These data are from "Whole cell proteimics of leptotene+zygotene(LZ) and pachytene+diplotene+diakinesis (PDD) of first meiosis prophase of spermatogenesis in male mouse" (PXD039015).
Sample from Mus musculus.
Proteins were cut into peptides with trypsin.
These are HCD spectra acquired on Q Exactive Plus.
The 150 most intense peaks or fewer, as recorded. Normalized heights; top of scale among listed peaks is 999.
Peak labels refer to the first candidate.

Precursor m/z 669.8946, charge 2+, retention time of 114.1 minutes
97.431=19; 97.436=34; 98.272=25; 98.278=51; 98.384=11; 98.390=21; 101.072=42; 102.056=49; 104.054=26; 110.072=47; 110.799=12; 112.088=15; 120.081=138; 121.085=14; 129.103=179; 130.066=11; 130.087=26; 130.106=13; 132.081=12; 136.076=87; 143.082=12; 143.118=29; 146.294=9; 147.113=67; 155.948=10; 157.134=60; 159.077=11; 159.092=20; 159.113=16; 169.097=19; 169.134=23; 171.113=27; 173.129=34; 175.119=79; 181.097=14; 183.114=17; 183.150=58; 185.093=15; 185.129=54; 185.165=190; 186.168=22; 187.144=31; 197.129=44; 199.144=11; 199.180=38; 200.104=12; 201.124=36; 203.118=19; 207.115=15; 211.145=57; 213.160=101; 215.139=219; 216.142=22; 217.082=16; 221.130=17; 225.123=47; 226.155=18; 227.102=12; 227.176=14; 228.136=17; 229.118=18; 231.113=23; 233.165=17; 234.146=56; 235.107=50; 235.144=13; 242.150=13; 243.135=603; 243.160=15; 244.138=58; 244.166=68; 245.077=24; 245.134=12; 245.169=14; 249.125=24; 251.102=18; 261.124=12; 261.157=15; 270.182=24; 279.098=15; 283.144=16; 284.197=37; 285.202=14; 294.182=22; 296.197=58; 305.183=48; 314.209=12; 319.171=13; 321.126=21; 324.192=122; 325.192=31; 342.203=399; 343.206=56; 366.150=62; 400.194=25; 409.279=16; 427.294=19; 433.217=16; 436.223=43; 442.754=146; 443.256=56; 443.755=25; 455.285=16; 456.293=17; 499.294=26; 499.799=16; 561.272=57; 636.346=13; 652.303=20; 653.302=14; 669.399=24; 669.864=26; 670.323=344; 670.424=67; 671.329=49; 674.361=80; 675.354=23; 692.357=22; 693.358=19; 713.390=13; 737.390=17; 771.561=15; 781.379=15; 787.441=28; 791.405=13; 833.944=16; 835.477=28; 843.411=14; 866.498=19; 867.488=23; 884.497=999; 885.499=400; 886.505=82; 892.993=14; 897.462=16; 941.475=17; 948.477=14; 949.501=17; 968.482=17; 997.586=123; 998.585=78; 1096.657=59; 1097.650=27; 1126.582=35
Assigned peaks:
884.497  y8
243.135  b2
885.499  y8 isotope
342.203  b3
215.139  a2
185.165  int. LV-CO
442.754  y8++
997.586  y9
324.192  b3-H2O
213.160  int. LV
886.505  y8 2nd isotope
674.361  y6
175.119  y1
998.585  y9 isotope
1096.657  y10
244.138  b2 isotope
183.150  int. IP-CO
211.145  int. IP
561.272  y5
443.256  y8++ isotope
343.206  b3 isotope
102.056  a1
225.123  b2-H2O
101.072  Q immonium
199.180  int. LI-CO
325.192  b3-H2O isotope
787.441  y7
499.294  y9++
443.755  y8++ 2nd isotope
186.168  int. LV-CO isotope
216.142  a2 isotope
427.294  a4
455.285  b4
499.799  y9++ isotope
433.217  y4
112.088  R-NH3 immonium
227.176  int. LI
319.171  y3
242.150  int. IQ
314.209  a3
Hits:
#1 ELVIPLIQNGSR 0.99
Modified residues: none
Precursor mass error: +5.9 ppm
Cleavages seen: 9 of 11
Protein match: G-patch domain and KOW motifs-containing protein (Gpkow, Q56A08)
Protein positions: 66-77
Organism: Mus musculus
Observed mass: 1337.775 Da
Order taken from the database: E1-L2, G10-S11